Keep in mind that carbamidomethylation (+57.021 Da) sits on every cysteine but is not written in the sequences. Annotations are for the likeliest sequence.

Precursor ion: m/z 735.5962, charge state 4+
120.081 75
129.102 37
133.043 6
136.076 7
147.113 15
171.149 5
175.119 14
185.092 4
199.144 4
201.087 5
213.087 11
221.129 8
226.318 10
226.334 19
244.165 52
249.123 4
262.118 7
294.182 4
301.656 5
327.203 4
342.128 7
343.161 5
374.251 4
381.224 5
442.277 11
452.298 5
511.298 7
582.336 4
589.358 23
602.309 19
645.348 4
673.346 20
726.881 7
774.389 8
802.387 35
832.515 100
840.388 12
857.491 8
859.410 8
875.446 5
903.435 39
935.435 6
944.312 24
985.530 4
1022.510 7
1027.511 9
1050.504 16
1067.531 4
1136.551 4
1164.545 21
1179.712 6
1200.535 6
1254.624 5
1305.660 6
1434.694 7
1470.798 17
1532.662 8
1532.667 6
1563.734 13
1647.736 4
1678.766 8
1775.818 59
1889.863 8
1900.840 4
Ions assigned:
147.113 → y1 +K
244.165 → y2 +P
381.224 → y3 +H
832.515 → y7
1305.660 → y11
1434.694 → y12 +E
1563.734 → y13 +E
1678.766 → y14 +D
1775.818 → y15 +P
1889.863 → y16 +N
442.277 → b4
602.309 → b5 +C
301.656 → b5++
673.346 → b6 +A
802.387 → b7 +E
903.435 → b8 +T
1050.504 → b9 +F
1164.545 → b10 +N
129.102 → y1-H2O
120.081 → b2-NH3++
645.348 → a6
774.389 → a7
1022.510 → a9
1136.551 → a10
171.149 → VV-CO internal
185.092 → PD-CO internal
199.144 → VV internal
201.087 → AE internal
213.087 → PD internal
221.129 → TF-CO internal
249.123 → TF internal
262.118 → FN internal
342.128 → PDE internal
452.298 → PRVV internal
589.358 → PRVVH internal
133.043 → Imm-C(cam)
Candidate: RVSVCAETFNPDEEEDNDPRVVHPK (0.99)
Calculated mass: 2938.3515 Da | Error: +1.4 ppm | Cleavages seen: 15 of 24 | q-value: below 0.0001 | Neutral mass: 2938.356 Da | Residues the ladder does not order: R1-V4, E15-D18, P19-V22

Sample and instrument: Biological source: Rattus norvegicus. Recorded for this sample: strain: Brown Norway; material: visual cortex; treatment: orchiectomy. The enzyme used for digestion was trypsin. Data were collected on Orbitrap Exploris 480.